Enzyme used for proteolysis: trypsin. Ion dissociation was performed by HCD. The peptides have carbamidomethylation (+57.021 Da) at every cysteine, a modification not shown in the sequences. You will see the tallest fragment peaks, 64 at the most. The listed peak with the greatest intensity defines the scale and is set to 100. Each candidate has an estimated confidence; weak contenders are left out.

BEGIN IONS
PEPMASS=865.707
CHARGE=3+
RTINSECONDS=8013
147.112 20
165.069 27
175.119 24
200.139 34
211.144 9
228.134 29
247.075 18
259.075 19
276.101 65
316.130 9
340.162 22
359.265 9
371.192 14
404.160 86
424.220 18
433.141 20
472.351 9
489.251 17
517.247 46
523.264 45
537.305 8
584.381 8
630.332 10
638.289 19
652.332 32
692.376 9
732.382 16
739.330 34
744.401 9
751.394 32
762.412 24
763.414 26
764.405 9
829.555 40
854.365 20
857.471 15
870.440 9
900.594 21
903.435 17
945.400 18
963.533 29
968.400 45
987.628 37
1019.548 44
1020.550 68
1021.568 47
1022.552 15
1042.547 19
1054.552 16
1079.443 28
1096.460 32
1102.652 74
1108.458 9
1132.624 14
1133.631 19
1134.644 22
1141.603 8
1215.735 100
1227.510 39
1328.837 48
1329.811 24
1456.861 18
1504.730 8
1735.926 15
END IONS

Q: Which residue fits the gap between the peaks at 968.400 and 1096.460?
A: Spacing 128.060 -> glutamine (Q), residue mass 128.059.

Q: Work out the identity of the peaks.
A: 175.119 is y1 +R, 523.264 is y4 +SFN, 638.289 is y5 +D, 739.330 is y6 +T, 854.365 is y7 +D, 968.400 is y8 +N, 1096.460 is y9 +Q, 1227.510 is y10 +M, 316.130 is b2 +WE, 945.400 is b8, 1108.458 is b9 +Y, 1079.443 is y9-NH3

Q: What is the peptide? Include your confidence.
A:
* WEASENDLYFLMQNDTDSFNR, probability 0.99